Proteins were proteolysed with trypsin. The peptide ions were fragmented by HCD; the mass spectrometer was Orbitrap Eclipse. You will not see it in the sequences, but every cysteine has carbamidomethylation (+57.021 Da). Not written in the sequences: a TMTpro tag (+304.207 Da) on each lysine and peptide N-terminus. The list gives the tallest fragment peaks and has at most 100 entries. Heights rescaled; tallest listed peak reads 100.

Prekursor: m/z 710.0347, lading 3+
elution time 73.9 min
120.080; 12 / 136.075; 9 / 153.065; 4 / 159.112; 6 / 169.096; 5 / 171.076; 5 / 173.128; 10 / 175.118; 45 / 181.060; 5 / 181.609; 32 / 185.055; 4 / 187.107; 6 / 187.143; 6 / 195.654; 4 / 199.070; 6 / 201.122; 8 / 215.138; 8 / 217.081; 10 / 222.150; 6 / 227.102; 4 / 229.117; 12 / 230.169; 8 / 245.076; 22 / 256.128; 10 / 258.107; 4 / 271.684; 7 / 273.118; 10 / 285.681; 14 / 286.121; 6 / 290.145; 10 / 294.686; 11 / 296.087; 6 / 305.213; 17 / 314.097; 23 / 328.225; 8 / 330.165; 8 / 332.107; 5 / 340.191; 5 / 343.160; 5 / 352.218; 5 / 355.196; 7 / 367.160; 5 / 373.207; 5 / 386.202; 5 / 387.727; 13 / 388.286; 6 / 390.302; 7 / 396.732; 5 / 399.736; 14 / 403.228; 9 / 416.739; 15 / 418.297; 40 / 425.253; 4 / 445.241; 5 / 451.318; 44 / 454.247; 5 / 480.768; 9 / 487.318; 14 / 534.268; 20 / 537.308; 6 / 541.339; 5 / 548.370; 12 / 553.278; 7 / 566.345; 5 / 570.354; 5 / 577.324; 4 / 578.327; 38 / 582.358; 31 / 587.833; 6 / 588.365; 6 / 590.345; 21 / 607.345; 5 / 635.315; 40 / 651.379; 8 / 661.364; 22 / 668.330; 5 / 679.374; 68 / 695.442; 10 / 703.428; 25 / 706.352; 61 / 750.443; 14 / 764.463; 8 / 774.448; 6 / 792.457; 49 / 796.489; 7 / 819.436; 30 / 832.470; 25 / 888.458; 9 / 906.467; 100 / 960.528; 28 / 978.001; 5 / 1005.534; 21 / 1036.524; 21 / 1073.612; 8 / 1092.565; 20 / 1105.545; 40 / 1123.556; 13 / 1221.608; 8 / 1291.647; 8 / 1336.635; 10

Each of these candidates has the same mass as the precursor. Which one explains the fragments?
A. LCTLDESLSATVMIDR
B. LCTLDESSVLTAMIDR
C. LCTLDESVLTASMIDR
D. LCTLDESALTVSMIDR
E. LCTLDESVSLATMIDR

LCTLDESVSLATMIDR, candidate E. Matched b and y ion counts: 14 for A, 16 for B, 15 for C, 14 for D and 18 for E.

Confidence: 99%
Marked peaks: 159.11 = int. SV-CO, 169.10 = int. SV-H2O, 173.13 = int. SL-CO, 175.12 = y1, 187.11 = int. SV, 187.14 = int. TL-CO, 199.07 = int. ES-H2O, 201.12 = int. SL, 215.14 = int. TL, 217.08 = int. ES, 229.12 = int. LD, 245.08 = int. DE, 273.12 = y2-NH3, 290.15 = y2, 305.21 = whole tag, 314.10 = int. DES-H2O, 330.17 = int. TLD, 332.11 = int. DES, 373.21 = int. SLAT, 386.20 = y3-NH3, 390.30 = a1, 403.23 = y3, 418.30 = b1, 534.27 = y4, 578.33 = b2, 635.32 = y5, 651.38 = a3, 661.36 = b3-H2O, 679.37 = b3, 706.35 = y6, 764.46 = a4, 774.45 = b4-H2O, 792.46 = b4, 819.44 = y7, 888.46 = y8-H2O, 906.47 = y8, 1005.53 = y9, 1036.52 = b6, 1092.57 = y10, 1105.55 = b7-H2O, 1123.56 = b7, 1221.61 = y11, 1291.65 = b9-H2O, 1336.64 = y12